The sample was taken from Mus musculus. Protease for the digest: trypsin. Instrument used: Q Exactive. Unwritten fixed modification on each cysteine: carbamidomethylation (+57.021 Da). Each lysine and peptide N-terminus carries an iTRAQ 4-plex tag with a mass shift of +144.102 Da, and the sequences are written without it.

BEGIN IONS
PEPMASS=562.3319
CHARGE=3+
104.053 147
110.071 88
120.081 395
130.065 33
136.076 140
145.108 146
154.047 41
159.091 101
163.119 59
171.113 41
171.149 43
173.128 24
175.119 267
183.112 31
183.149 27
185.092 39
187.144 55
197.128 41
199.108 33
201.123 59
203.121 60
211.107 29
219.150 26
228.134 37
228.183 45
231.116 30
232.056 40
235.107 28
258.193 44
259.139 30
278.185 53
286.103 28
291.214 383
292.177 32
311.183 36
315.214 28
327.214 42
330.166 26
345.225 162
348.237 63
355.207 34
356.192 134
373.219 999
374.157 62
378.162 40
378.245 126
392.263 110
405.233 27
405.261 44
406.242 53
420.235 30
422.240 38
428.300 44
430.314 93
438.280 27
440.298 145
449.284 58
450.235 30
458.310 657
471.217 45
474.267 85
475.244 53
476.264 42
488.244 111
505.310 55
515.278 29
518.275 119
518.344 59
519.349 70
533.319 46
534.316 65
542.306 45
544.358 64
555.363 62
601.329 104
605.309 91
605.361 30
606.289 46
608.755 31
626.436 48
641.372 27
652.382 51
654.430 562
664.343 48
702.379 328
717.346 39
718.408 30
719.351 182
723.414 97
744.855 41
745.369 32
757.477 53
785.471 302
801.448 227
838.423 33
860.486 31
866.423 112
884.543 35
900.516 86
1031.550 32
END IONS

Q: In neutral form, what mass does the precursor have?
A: 1683.974 Da, found by subtracting 1.00728 from the m/z and multiplying the difference by 3.

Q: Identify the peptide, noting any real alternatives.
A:
  LSIPVMVVTLDPTR (0.99)

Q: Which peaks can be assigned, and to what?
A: 104.053 immonium M | 145.108 tag ion | 171.113 PT-CO internal | 173.128 SI-CO internal | 175.119 y1+ | 183.112 SI-H2O internal | 197.128 PV internal | 199.108 PT internal | 201.123 SI internal | 203.121 VM-CO internal | 231.116 VM internal | 258.193 b1+ | 259.139 y2-NH3+ | 327.214 b2-H2O+ | 330.166 TLD internal | 345.225 b2+ | 355.207 y3-H2O+ | 356.192 y3-NH3+ | 373.219 y3+ | 430.314 a3+ | 440.298 b3-H2O+ | 458.310 b3+ | 471.217 y4-NH3+ | 488.244 y4+ | 555.363 b4+ | 601.329 y5+ | 626.436 a5+ | 654.430 b5+ | 702.379 y6+ | 757.477 a6+ | 785.471 b6+ | 801.448 y7+ | 884.543 b7+ | 900.516 y8+ | 1031.550 y9+

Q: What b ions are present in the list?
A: b1, b2, b3, b4, b5, b6 and b7.

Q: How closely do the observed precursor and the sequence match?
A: With a calculated m/z of 562.3311, the error comes to +1.4 ppm.

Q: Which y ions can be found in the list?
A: y1, y3, y4, y5, y6, y7, y8 and y9.

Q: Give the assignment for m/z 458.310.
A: You are looking at b3+ at m/z 458.310, which corresponds to the first 3 residues (LSI), charge 1+.